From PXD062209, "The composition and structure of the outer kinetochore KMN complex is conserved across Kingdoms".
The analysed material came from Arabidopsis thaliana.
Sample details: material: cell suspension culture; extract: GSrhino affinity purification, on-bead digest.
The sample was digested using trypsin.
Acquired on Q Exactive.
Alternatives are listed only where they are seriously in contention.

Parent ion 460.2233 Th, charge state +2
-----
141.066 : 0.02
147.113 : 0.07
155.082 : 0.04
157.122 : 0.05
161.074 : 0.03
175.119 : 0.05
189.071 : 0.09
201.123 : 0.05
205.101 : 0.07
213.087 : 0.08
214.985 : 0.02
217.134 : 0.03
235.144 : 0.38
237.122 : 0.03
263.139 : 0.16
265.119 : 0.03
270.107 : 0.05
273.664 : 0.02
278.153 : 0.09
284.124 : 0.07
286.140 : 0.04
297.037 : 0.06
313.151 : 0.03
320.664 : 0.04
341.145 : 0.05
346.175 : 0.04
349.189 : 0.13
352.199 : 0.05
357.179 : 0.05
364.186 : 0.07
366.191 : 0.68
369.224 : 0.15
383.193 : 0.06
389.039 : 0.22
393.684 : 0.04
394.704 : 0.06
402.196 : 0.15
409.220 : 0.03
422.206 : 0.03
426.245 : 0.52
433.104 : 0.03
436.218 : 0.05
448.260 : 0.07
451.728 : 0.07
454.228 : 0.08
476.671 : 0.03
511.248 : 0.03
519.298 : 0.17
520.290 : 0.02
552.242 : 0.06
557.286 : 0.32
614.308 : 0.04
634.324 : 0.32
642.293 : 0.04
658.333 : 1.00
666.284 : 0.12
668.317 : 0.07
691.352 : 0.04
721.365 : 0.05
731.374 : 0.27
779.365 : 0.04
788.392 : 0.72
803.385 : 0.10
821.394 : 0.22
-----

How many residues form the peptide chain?
9 residues long.

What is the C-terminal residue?
Lysine (K)

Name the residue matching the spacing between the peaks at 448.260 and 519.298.
The gap amounts to 71.038; the matching residue is alanine (A) at residue mass 71.037.

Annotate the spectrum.
788.39 y8+; 366.19 y7++; 634.32 y6+; 731.37 y7+; 519.30 y5+; 349.19 y3+; 189.07 b2+; 278.15 y2+; 454.23 int(PDAVA); 448.26 y4+; 284.12 int(PDA); 147.11 y1+; 383.19 int(PDAV); 394.70 y8++; 357.18 int(DAVA); 341.15 int(GPDA); 270.11 int(GPD); 642.29 b7+; 286.14 int(DAV); 161.07 a2+

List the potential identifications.
1. MGPDAVAMK (very strong, 99%)
Probable co-eluting peptide: VYTMGPPR, 2+, precursor 460.74. Ions: 175.12 y1+; 263.14 b2+; 364.19 b3+; 369.22 y3+; 426.25 y4+; 557.29 y5+; 658.33 y6+; 821.39 y7+